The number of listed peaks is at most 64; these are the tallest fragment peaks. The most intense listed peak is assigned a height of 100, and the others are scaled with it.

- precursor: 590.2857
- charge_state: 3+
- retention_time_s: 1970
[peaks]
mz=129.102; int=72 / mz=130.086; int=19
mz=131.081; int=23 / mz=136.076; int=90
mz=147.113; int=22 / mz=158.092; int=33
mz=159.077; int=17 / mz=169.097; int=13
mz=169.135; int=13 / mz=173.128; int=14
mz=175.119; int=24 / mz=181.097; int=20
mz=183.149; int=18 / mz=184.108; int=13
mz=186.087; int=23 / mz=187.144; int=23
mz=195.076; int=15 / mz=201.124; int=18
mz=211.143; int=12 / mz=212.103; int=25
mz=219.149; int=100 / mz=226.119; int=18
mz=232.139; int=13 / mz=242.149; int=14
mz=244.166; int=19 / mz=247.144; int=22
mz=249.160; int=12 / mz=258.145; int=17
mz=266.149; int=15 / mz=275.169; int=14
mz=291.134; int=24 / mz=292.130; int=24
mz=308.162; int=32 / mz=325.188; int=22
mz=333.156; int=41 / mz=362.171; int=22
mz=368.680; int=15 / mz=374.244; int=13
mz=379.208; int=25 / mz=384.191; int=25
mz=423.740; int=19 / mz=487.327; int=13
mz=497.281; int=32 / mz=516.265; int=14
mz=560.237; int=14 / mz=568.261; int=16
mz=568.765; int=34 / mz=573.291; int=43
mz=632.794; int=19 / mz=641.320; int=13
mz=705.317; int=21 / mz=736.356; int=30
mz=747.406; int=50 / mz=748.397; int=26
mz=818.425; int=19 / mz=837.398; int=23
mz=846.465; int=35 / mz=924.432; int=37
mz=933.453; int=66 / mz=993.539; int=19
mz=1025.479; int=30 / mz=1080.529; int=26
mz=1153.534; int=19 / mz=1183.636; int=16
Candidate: NPIYQQTSTYGHFGR
Match confidence: 0.99
Could also be: none
Mods: none | Matched intensity: 35% | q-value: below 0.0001 | Species: Diaphorina citri | Measured neutral mass: 1767.835 Da | Order not fixed by the main ion series: N1-P2, Y4-Q5
Peak labels:
immonium Y	136.076
y5	573.291
y8	924.432
y10-NH3^2+	568.765
y1-NH3	158.092
b3-NH3	308.162
y6	736.356
y9	1025.479
y3	379.208
b2	212.103
y1	175.119
y7	837.398
b3	325.188
y10	1153.534
y11-NH3^2+	632.794
y10-H2O^2+	568.261
y6^2+	368.680
b2-NH3	195.076
y4	516.265
y2	232.139
a2	184.108
Further peaks fit a co-eluting peptide: VFDDSELVQK (2+, m/z 590.30): y1 147.113, b2 247.144, y2 275.169, b3 362.171, y4 487.327, y7 818.425, y8 933.453

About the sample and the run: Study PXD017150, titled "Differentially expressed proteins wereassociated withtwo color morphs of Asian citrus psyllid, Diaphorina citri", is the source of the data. Sample from Diaphorina citri. Proteolysis was carried out with trypsin. Mass spectrometer: Q Exactive.